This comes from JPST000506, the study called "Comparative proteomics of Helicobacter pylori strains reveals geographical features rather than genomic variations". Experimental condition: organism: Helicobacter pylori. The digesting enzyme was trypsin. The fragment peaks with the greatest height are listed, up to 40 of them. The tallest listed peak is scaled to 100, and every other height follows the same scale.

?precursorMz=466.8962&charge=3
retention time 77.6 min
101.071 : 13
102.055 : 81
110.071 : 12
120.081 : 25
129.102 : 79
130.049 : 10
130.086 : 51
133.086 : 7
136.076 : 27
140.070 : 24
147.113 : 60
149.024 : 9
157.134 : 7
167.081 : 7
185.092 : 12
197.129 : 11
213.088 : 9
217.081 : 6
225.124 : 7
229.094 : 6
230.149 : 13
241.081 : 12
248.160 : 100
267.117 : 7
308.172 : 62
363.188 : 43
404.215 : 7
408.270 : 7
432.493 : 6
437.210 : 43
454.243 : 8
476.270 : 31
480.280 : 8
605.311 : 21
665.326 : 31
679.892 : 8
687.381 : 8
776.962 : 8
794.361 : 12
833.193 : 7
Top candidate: [Carbamidomethyl]-IHEIDEELDTK (0.50); else IH[Carbamidomethyl]EIDEELDTK (0.25)
Positional isomers that this scan does not fully resolve.
Peaks accounted for for the first candidate:
imm E 102.055
imm H 110.071
y1-H2O 129.102
y1-NH3 130.086
y1 147.113
internal DT 217.081
y2-H2O 230.149
y2 248.160
b2 308.172
y3 363.188
b3 437.210
y4 476.270
y5 605.311
b5 665.326
b6 794.361